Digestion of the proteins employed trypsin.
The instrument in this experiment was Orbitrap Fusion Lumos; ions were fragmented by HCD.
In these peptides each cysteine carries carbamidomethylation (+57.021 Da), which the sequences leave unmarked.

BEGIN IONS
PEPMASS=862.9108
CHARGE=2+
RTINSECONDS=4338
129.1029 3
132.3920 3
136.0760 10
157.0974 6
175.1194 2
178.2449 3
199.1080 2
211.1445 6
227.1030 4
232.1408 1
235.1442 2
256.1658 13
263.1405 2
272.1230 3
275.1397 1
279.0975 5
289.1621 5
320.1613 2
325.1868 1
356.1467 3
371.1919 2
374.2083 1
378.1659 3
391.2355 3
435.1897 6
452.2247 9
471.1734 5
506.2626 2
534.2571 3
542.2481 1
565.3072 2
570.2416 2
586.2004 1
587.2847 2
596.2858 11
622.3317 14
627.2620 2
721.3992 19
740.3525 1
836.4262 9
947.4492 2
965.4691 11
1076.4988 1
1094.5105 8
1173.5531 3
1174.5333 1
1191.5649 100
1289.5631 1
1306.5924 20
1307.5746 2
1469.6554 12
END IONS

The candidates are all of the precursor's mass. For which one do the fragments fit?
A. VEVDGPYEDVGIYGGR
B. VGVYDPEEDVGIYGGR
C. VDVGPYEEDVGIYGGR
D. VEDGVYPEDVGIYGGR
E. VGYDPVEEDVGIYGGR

B. How many b and y ions match? 9 for A, 17 for B, 11 for C, 9 for D and 13 for E.

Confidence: near certain, 99%
Identified fragments: y11 1191.5649 | y12 1306.5924 | y7 721.3992 | y6 622.3317 | b3 256.1658 | y13 1469.6554 | y9 965.4691 | y11++ 596.2858 | imm. Y 136.0760 | y8 836.4262 | y4 452.2247 | y10 1094.5105 | GVYD internal 435.1897 | b2 157.0974 | YD internal 279.0975 | y3 289.1621 | DPEE internal 471.1734 | PE internal 227.1030 | b5 534.2571 | VYD internal 378.1659 | a2 129.1029 | PEE internal 356.1467 | DVG internal 272.1230 | y11-H2O 1173.5531 | GVY internal 320.1613 | PE-CO internal 199.1080 | VY-CO internal 235.1442 | PEEDV internal 570.2416 | y11-H2O++ 587.2847 | a5 506.2626 | y1 175.1194 | PEEDVG internal 627.2620 | y5 565.3072 | VY internal 263.1405 | y11-NH3 1174.5333 | y10-H2O 1076.4988 | y12-NH3 1289.5631 | y2 232.1408